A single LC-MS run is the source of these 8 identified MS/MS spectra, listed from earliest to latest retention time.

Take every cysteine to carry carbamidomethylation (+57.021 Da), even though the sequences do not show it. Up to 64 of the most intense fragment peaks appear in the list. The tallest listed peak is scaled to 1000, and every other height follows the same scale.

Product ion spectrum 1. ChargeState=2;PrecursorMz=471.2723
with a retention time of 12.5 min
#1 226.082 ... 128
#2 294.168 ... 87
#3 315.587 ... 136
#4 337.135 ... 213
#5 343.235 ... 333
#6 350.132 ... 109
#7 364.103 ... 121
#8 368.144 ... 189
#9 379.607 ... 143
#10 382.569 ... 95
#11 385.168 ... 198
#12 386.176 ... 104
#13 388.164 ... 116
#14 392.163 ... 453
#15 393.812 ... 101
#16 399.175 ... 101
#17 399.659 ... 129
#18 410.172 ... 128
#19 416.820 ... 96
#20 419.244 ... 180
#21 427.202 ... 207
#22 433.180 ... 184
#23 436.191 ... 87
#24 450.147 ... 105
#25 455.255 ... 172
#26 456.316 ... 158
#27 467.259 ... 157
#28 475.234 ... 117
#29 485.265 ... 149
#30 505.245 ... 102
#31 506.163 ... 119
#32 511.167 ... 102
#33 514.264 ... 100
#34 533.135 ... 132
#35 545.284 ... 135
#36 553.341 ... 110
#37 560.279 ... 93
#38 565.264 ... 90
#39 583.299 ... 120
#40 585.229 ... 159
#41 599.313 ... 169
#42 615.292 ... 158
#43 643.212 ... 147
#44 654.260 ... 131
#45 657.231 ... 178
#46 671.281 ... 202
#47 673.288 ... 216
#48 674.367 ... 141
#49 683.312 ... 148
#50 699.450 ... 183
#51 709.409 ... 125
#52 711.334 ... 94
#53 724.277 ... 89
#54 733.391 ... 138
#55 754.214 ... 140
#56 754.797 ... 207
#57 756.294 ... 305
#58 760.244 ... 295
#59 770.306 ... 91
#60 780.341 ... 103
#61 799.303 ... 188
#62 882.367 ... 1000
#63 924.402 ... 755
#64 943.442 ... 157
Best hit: NQDKLPVK
ID confidence: probable
Calculated mass: 940.5342 Da
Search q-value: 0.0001
Precursor neutral mass: 940.530 Da
Interpreted peaks: 343.235 y3, 456.316 y4, 699.450 y6, 599.313 b5, 226.082 b2-NH3

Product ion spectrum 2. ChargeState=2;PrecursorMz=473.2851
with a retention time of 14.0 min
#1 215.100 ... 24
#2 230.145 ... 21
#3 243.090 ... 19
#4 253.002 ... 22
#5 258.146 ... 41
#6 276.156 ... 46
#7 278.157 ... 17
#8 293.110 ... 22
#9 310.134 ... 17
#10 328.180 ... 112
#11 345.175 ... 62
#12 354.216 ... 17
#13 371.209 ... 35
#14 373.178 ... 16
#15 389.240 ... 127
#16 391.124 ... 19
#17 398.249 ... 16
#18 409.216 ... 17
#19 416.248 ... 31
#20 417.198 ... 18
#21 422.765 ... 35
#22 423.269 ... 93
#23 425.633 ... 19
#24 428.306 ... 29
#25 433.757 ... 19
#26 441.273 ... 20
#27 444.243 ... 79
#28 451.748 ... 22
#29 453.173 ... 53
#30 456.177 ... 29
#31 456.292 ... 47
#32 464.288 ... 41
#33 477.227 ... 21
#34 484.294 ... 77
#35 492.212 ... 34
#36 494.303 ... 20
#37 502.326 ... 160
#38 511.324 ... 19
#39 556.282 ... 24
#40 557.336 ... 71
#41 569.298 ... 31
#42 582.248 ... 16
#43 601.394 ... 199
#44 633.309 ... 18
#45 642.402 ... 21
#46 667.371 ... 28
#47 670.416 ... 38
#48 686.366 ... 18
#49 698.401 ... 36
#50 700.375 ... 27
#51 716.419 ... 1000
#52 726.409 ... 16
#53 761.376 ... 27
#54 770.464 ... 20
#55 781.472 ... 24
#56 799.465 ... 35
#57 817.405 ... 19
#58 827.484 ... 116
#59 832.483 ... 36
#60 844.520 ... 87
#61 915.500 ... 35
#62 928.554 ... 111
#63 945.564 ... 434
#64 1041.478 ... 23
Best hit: TKDVIIEK
ID confidence: secure
Calculated mass: 944.5542 Da
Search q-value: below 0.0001
Precursor neutral mass: 944.556 Da
Interpreted peaks: 276.156 y2, 389.240 y3, 502.326 y4, 601.394 y5, 716.419 y6, 844.520 y7, 422.765 y7++, 345.175 b3, 444.243 b4, 557.336 b5, 670.416 b6, 799.465 b7, 258.146 y2-H2O, 698.401 y6-H2O, 827.484 y7-NH3, 464.288 parent-H2O++, 945.564 parent, 441.273 internal-DVII

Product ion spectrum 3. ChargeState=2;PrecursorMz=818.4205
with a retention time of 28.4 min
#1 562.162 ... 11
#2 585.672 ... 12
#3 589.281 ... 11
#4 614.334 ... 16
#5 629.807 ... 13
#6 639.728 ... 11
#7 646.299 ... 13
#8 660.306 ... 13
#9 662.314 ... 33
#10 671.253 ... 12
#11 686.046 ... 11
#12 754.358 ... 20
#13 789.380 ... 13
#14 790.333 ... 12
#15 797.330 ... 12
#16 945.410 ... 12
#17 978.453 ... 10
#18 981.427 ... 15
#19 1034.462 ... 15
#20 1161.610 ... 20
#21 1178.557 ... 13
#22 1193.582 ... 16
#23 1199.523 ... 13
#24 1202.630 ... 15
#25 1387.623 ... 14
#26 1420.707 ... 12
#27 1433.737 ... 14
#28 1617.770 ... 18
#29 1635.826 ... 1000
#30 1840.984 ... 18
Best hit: KMSGGGAGGGGQIFNIGK
ID confidence: probable
Calculated mass: 1634.8199 Da
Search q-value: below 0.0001
Precursor neutral mass: 1634.826 Da
Interpreted peaks: 754.358 y17++, 589.281 b7, 646.299 b8, 945.410 b12, 660.306 b15++

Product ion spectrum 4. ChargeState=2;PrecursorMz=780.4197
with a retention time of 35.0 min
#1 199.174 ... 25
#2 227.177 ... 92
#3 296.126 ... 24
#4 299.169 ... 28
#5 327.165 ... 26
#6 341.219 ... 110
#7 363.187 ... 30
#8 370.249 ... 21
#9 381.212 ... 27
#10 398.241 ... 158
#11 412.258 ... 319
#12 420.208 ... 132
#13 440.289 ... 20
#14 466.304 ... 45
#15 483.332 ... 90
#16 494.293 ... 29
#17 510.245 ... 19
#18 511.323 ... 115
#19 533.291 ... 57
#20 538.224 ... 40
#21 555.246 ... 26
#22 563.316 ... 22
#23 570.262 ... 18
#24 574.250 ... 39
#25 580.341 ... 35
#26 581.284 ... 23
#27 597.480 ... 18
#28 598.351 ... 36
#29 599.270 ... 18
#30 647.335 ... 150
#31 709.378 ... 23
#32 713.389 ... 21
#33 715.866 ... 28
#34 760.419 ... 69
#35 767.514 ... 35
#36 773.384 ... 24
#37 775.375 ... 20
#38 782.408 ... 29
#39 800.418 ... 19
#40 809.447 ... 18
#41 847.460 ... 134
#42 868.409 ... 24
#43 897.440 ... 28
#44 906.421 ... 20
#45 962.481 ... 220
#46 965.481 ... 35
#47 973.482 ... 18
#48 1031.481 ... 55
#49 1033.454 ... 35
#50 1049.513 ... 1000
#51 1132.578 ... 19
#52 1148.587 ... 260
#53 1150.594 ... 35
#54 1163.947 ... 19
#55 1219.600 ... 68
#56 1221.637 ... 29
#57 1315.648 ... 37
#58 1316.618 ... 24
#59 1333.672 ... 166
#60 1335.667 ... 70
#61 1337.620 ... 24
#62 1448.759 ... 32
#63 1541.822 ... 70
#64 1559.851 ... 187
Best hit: IINAVSDSLNIGSEK
ID confidence: secure
Calculated mass: 1558.8203 Da
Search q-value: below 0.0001
Precursor neutral mass: 1558.825 Da
Interpreted peaks: 363.187 y3, 420.208 y4, 533.291 y5, 647.335 y6, 760.419 y7, 847.460 y8, 962.481 y9, 1049.513 y10, 1148.587 y11, 1219.600 y12, 1333.672 y13, 227.177 b2, 341.219 b3, 412.258 b4, 511.323 b5, 598.351 b6, 713.389 b7, 800.418 b8, 1031.481 y10-H2O, 1315.648 y13-H2O, 1316.618 y13-NH3, 494.293 b5-NH3, 580.341 b6-H2O, 782.408 b8-H2O, 483.332 a5, 398.241 internal-INAV

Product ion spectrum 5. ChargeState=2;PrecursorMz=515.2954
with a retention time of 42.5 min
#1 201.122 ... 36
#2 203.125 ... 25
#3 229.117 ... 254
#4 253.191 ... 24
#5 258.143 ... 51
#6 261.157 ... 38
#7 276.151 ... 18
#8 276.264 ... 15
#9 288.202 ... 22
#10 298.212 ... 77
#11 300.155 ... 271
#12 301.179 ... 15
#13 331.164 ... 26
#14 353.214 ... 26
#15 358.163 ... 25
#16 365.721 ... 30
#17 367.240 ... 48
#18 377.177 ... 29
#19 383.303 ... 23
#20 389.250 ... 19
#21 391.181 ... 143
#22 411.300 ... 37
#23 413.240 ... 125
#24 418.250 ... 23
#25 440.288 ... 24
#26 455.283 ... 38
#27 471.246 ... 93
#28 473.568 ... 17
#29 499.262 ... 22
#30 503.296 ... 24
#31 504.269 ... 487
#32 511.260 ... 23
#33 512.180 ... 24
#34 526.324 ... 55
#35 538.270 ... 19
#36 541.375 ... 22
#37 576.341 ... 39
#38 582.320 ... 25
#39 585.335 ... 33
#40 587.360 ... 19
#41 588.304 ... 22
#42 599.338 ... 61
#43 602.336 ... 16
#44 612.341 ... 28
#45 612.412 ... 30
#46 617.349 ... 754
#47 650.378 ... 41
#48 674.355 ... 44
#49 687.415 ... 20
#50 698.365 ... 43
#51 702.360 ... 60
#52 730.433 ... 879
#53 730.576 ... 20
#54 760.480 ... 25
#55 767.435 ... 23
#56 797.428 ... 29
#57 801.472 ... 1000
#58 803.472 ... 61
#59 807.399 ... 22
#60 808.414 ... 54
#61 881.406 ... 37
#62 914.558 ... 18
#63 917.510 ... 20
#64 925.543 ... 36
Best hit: DLALLIDEK
ID confidence: secure
Calculated mass: 1028.5754 Da
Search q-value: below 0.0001
Precursor neutral mass: 1028.576 Da
Interpreted peaks: 276.151 y2, 391.181 y3, 504.269 y4, 617.349 y5, 730.433 y6, 365.721 y6++, 801.472 y7, 914.558 y8, 229.117 b2, 300.155 b3, 413.240 b4, 526.324 b5, 258.143 y2-H2O, 599.338 y5-H2O, 201.122 a2, 298.212 internal-LAL, 358.163 internal-IDE, 455.283 internal-LLID, 471.246 internal-LIDE

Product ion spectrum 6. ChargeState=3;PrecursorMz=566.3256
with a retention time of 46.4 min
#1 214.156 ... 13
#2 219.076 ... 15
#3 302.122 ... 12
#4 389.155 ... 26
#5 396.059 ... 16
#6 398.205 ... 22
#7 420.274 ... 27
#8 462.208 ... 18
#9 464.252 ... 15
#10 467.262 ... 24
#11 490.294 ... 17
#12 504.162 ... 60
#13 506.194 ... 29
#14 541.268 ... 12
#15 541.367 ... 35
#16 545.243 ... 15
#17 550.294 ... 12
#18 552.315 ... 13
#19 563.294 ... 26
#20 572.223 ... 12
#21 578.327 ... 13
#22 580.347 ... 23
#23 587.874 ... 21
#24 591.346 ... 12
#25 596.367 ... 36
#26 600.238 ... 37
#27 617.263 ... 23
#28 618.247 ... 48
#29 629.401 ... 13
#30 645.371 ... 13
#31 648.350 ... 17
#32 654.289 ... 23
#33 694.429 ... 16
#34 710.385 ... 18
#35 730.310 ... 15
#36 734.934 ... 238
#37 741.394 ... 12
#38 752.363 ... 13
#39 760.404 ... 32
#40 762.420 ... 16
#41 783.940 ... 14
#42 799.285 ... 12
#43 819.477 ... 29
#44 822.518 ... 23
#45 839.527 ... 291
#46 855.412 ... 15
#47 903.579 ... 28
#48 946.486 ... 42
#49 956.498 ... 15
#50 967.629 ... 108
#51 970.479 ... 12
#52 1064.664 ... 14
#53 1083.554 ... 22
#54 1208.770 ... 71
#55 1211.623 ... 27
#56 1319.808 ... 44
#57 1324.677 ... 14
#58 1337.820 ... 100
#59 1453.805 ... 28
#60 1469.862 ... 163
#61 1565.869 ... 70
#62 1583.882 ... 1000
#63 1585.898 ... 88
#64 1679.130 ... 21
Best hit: IDMEQLKPLQQLIK
ID confidence: secure
Calculated mass: 1695.9593 Da
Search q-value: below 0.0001
Precursor neutral mass: 1695.955 Da
Interpreted peaks: 629.401 y5, 839.527 y7, 420.274 y7++, 967.629 y8, 1208.770 y10, 1337.820 y11, 734.934 y12++, 490.294 y12+++, 1583.882 y13, 617.263 b5, 1324.677 b11, 822.518 y7-NH3, 596.367 y10-NH3++, 1319.808 y11-H2O, 1565.869 y13-H2O, 783.940 y13-NH3++, 600.238 b5-NH3, 710.385 b12-H2O++, 467.262 internal-PLQQ, 580.347 internal-PLQQL

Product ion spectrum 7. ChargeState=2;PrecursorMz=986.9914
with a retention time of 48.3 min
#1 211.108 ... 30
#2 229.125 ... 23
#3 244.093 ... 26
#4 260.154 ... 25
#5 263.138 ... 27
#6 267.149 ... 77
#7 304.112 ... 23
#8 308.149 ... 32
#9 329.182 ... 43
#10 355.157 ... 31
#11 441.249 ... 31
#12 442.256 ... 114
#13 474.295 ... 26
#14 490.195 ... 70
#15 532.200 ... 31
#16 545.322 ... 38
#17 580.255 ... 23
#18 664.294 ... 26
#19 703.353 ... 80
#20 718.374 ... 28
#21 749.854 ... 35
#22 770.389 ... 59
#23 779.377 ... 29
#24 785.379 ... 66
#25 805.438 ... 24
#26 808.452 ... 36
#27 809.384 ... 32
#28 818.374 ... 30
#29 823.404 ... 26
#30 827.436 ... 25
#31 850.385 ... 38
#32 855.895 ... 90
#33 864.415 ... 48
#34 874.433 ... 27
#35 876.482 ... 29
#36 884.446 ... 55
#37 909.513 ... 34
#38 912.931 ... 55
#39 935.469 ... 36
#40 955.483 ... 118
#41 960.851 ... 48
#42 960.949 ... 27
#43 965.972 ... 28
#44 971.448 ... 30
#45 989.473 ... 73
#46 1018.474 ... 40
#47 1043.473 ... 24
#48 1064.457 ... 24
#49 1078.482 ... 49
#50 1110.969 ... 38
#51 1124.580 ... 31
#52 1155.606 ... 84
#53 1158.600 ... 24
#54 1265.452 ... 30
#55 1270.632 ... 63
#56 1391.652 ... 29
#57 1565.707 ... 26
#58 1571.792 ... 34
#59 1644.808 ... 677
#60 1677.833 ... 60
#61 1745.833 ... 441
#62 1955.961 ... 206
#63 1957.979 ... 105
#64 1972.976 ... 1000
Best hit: NITPNYDSLANESIFFK
ID confidence: probable
Calculated mass: 1971.9578 Da
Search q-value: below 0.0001
Precursor neutral mass: 1971.968 Da
Interpreted peaks: 441.249 y3, 884.446 y7, 955.483 y8, 1155.606 y10, 1270.632 y11, 1644.808 y14, 1745.833 y15, 329.182 b3, 703.353 b6, 818.374 b7, 1018.474 b9, 864.415 y15-H2O++, 211.108 b2-NH3, 1972.976 parent, 490.195 internal-PNYD

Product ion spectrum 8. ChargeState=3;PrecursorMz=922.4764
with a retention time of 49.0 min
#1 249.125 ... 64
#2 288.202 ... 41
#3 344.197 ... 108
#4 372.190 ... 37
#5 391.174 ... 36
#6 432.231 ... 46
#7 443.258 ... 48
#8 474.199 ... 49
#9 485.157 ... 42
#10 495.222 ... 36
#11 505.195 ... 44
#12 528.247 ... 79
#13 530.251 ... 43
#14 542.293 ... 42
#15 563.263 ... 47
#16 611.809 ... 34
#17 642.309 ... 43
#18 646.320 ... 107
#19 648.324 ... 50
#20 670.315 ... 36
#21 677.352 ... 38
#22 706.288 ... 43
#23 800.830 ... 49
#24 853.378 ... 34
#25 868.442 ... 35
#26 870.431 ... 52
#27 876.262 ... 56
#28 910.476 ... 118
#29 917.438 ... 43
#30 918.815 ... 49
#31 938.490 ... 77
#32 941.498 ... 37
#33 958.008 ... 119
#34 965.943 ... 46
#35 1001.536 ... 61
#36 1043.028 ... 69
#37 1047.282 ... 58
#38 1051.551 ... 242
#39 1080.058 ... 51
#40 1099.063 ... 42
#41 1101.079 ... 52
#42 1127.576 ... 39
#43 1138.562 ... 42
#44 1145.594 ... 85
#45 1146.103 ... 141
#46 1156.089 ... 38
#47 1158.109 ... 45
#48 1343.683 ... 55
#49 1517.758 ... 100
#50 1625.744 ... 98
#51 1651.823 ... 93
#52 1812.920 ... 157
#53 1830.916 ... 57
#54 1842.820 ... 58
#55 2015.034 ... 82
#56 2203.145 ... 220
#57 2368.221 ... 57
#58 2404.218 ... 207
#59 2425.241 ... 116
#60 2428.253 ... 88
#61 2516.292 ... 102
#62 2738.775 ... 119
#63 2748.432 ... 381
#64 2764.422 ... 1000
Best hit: FTLNSTTSTGEIVISYLGYENKTVK
ID confidence: probable
Calculated mass: 2764.4171 Da
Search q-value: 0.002
Precursor neutral mass: 2764.407 Da
Interpreted peaks: 938.490 y8, 1051.551 y19++, 2203.145 y20, 1145.594 y21++, 2404.218 y22, 249.125 b2, 432.231 y7-H2O++, 344.197 b3-H2O, 646.320 b6-H2O, 372.190 internal-ENK, 443.258 internal-NKTV, 1146.103 y21++ M+1

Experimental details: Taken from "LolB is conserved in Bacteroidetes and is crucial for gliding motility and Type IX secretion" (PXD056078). The sample originates from Flavobacterium johnsoniae. Digested with trypsin. MS used: timsTOF Pro.